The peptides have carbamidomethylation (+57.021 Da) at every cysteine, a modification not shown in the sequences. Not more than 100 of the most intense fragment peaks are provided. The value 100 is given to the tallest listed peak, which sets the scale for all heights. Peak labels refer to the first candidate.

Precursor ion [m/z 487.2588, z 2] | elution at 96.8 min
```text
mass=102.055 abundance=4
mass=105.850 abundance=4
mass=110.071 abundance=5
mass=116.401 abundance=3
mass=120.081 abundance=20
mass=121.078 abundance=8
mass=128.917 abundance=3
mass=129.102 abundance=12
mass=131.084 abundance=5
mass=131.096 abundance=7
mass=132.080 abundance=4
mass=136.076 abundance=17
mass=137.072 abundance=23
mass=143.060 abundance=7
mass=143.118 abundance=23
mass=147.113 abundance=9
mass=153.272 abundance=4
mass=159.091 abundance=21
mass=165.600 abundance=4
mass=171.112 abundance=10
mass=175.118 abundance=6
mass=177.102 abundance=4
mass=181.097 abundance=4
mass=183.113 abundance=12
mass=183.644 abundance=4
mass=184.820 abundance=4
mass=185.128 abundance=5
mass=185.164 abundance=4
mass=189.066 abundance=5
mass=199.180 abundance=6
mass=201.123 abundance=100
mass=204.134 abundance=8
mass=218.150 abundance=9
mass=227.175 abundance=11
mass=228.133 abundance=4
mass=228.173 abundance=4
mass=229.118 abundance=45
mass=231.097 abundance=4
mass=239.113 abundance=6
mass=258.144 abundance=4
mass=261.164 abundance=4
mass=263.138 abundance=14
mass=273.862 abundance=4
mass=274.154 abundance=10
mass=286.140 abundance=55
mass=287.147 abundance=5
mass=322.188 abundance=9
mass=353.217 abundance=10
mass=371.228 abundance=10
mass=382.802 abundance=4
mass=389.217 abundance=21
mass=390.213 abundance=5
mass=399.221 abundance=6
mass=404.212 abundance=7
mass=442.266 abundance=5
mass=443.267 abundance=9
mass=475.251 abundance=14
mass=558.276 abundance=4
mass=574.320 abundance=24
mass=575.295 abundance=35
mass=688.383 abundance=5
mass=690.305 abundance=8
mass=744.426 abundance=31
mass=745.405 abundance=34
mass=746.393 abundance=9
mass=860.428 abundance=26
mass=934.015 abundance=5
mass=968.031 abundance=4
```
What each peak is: a2 (201.123); b3 (286.140); b2 (229.118); y5 (575.295); y7 (745.405); y8 (860.428); int(GI-CO) (143.118); immonium W (159.091); y4 (389.217); y1-H2O (129.102); a4 (371.228); int(GI) (171.112); y1 (147.113); y2 (204.134); b4 (399.221); y6 (688.383); a3 (258.144)
Sequences that fit:
- IDGIWGQGK, probability 99%
Error: +0.2 ppm | Backbone bonds with an ion: 7 of 8 | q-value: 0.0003 | Stretches of unproven order: G6-Q7
Apparently also in the isolation window: DLGIVAGEAK/2 at m/z 486.77, with y2 (218.150); y4 (404.212); y5 (475.251); y6 (574.320); y8 (744.426)

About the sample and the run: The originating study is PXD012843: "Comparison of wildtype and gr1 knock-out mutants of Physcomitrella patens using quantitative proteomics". Source species: Physcomitrium patens. Experimental condition: material: protonema; treatment: high light; time: 1 h; mixed genotypes: wild type background (plastid roGFP2 sensor line) and gr1 knockout. Enzyme: trypsin. Instrument = Q Exactive; fragmentation = HCD.